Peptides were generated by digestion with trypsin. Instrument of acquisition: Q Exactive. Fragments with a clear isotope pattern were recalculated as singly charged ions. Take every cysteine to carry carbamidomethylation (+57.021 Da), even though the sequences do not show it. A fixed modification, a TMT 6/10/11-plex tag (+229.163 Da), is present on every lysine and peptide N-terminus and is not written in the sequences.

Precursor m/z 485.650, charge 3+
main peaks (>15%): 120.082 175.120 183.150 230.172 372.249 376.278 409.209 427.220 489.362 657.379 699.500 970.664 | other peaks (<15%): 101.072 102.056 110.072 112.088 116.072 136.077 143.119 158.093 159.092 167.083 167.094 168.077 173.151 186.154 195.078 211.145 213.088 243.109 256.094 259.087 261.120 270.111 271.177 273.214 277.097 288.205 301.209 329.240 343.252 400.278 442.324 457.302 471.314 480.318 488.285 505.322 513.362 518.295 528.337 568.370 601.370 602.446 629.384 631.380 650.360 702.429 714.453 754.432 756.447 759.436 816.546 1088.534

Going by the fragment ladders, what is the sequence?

Since the precursor at m/z 485.650 has charge 3+, its neutral mass is 1453.928 Da.

y series read C-terminus first; origin at water plus a proton (19.018):
y1 376.278: +357.260 = K(+229.16)
y2 489.362: +113.084 = L/I
y3 602.446: +113.084 = L/I
y4 699.500: +97.054 = P
Remainder from the last y ion to MH+: 755.44 = unidentified residues

Take a proton (1.007) as the start and read the b series from the N-terminus:
b1 301.209: +300.202 = A with the terminal +229.16
b2 400.278: +99.069 = V
b3 471.314: +71.036 = A
b4 528.337: +57.023 = G
b5 657.379: +129.042 = E
b6 756.447: +99.068 = V

It matches AVAGEVPLIK, which is 1453.927 Da by calculation. The steps do not tell L from I, so the letters chosen there are not shown by the ladders.

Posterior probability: 99%
Assignments: y(1) at 376.278, b(5) at 657.379, cleaved tag at 230.172, y(2) at 489.362, y(4) at 699.500, b(1) at 301.209, b(2) at 400.278, a(5) at 629.384, y(3) at 602.446, b(4) at 528.337, b(6) at 756.447, b(3) at 471.314, immonium E at 102.056, a(1) at 273.214